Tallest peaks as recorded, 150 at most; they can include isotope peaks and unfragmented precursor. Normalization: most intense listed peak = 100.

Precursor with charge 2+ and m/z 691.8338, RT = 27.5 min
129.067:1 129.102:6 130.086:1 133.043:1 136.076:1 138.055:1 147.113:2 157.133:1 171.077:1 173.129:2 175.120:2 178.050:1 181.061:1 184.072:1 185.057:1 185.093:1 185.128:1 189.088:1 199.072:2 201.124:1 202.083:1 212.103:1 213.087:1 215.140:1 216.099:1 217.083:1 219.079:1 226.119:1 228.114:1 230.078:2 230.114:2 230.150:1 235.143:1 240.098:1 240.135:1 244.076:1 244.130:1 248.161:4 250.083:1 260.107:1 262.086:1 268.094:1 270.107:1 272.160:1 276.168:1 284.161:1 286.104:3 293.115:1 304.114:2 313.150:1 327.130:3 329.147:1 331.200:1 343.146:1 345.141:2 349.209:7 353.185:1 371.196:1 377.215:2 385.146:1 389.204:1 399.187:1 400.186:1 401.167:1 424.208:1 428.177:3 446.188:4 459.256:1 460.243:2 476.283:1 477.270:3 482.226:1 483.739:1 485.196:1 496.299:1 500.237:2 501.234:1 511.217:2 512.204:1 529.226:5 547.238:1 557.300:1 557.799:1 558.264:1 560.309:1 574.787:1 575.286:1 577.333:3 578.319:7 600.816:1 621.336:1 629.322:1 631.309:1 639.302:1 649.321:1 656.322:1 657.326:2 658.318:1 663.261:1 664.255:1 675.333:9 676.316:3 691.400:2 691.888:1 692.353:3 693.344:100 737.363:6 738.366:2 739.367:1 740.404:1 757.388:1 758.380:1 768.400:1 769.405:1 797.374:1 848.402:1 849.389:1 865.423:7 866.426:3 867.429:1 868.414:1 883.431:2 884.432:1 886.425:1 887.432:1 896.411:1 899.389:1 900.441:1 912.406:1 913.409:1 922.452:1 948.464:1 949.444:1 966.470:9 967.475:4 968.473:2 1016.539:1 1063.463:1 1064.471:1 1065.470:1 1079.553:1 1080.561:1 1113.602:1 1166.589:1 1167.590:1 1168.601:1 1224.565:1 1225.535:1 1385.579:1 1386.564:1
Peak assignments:
- imm(C(cam)), 133.043
- y1, 175.120
- a2, 189.088
- b2-H2O, 199.072
- b2, 217.083
- y2, 276.168
- b3-H2O, 286.104
- b3, 304.114
- y3, 377.215
- int(SSLT), 389.204
- b4-H2O, 399.187
- y7-H2O^2, 424.208
- y4-NH3, 459.256
- y4, 476.283
- y8^2, 483.739
- b5-H2O, 500.237
- y5-NH3, 560.309
- y10-H2O^2, 574.787
- y10-H2O^2 isotope, 575.286
- y5, 577.333
- y6, 737.363
- y6 isotope, 738.366
- y6 2nd isotope, 739.367
- y7-NH3, 848.402
- y7, 865.423
- y7 isotope, 866.426
- y7 2nd isotope, 867.429
- y8-H2O, 948.464
- y8-NH3, 949.444
- y8, 966.470
- y8 isotope, 967.475
- y8 2nd isotope, 968.473
- y9, 1079.553
- y9 isotope, 1080.561
- y10, 1166.589
- y10 isotope, 1167.590
- y10 2nd isotope, 1168.601
Potential peptides:
1) ESSLTQC[Carbamidomethyl]TVTTR - 99%
Modified residues: carbamidomethylation on C7; Chemical formula: C54H95N17O23S; Calculated monoisotopic mass: 1381.6507 Da; Mass error: +1.7 ppm; Share of listed intensity explained: 23%; Backbone bonds with an ion: 10 of 11; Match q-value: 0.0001; Source protein: Soluble scavenger receptor cysteine-rich domain-containing protein SSC5D (LOC127367859, A0A8C4EB76); Taxon: Dicentrarchus labrax

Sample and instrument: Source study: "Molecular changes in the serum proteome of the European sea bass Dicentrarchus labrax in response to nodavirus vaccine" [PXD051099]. Taxonomy: Dicentrarchus labrax. The sample: material: blood serum. Digestion: trypsin. Spectra from Orbitrap Exploris 480.